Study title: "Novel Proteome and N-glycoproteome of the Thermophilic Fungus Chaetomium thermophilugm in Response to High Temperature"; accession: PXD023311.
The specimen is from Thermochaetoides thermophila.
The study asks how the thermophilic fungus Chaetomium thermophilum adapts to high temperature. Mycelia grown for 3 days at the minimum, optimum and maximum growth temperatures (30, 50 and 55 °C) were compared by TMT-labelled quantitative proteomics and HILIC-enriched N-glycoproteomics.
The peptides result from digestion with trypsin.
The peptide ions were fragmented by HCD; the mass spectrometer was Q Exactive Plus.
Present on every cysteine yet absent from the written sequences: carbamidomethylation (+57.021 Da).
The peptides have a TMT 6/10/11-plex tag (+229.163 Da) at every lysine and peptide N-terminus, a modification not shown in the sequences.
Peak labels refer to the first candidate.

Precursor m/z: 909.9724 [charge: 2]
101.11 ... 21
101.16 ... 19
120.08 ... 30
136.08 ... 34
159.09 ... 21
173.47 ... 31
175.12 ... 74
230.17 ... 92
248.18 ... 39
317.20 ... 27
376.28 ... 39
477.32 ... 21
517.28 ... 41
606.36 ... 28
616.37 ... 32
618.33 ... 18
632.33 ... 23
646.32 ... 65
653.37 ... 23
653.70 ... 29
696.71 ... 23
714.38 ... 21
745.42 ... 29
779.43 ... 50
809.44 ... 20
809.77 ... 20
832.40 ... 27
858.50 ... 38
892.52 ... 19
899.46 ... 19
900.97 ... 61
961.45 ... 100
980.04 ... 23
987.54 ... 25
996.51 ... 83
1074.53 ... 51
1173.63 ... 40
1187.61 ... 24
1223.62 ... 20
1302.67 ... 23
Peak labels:
  159.09 immonium W
  175.12 y1
  230.17 cleaved tag
  317.20 b1
  517.28 b3
  618.33 a4
  632.33 y6
  646.32 b4
  745.42 y7
  832.40 b5
  858.50 y8
  900.97 precursor-H2O²⁺
  961.45 b6
  987.54 y9
  1074.53 b7
  1173.63 y10
  1187.61 b8
  1302.67 y11
ID: SAEEWEILGSLAER (99%)
Modifications: only the fixed ones; Bond coverage: 8 of 13; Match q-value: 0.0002; Protein match: Bud site selection protein (CTHT_0035890, G0S724); Residues the ladder does not order: A2-E3, G9-E13